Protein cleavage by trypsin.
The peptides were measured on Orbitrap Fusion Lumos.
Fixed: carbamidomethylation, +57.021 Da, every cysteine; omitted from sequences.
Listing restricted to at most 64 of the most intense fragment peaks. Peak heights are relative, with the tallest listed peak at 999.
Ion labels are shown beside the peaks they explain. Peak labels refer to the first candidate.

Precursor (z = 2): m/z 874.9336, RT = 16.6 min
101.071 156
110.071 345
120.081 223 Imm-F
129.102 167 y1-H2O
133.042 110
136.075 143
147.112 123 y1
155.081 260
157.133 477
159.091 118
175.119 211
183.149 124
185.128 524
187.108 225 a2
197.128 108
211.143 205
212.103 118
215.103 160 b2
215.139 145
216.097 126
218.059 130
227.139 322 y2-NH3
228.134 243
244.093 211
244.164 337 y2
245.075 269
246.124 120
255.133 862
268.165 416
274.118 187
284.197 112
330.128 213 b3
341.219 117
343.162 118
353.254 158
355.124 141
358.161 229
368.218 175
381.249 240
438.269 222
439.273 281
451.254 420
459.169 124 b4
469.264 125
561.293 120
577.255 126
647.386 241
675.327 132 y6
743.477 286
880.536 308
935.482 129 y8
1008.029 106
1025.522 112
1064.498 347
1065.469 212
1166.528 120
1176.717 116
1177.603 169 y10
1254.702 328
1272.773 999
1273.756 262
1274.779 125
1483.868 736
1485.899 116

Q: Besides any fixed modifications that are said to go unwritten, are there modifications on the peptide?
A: No modification to report.

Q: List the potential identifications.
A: DVDELLEFINSTEPK
How sure: 99%

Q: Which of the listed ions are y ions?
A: y1, y2, y6, y8 and y10.

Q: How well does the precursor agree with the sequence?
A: By calculation the m/z is 874.9331, which means an error of +0.6 ppm.

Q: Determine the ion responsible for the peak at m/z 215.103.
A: What appears at m/z 215.103 is b2, namely the first 2 residues (DV), charge 1+.